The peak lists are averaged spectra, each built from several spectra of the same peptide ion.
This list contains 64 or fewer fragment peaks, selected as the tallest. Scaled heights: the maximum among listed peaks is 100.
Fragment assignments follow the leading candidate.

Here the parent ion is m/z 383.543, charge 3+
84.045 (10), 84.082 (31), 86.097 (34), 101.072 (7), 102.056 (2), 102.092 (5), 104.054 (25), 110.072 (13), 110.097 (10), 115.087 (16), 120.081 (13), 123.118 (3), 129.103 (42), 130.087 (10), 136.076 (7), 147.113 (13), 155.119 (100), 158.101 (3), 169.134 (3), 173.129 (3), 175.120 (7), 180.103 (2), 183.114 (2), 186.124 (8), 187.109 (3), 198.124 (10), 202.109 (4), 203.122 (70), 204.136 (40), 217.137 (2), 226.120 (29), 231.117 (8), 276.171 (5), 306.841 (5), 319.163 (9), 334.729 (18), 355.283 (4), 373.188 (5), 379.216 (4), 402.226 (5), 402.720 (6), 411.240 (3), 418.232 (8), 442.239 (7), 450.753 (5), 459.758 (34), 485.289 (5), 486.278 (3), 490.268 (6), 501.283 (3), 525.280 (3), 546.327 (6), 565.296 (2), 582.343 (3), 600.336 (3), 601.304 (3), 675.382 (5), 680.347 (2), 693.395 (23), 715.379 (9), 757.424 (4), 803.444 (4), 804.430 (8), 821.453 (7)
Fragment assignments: 147.113 = y1 | 204.136 = y2 | 319.163 = y3 | 418.232 = y4 | 546.327 = y5 | 693.395 = y6 | 821.453 = y7 | 459.758 = y8^2+ | 306.841 = y8^3+ | 525.280 = y9^2+ | 231.117 = b2 | 129.103 = y1-H2O | 130.087 = y1-NH3 | 186.124 = y2-H2O | 187.109 = y2-NH3 | 675.382 = y6-H2O | 803.444 = y7-H2O | 804.430 = y7-NH3 | 402.226 = y7-H2O^2+ | 402.720 = y7-NH3^2+ | 450.753 = y8-H2O^2+ | 203.122 = a2 | 198.124 = PQ-CO internal | 226.120 = PQ internal | 276.171 = FK internal | 373.188 = PQF internal | 490.268 = FKVD internal | 501.283 = PQFK internal | 715.379 = PQFKVD internal | 84.045 = imm Q-NH3 | 84.082 = imm K-NH3 | 101.072 = imm Q | 104.054 = imm M | 120.081 = imm F
Candidate: VMPQFKVDGK (very strong)
Modifications: none | Formula: C52H85N13O14S | Calculated monoisotopic mass: 1147.6060 Da | Intensity explained: 63% | Bond coverage: 9 of 9 | Protein match: LPS-assembly protein LptD (lptD, P31554) | Organism: Escherichia coli

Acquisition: The biological material was derived from Escherichia coli. Which fragmentation method? HCD.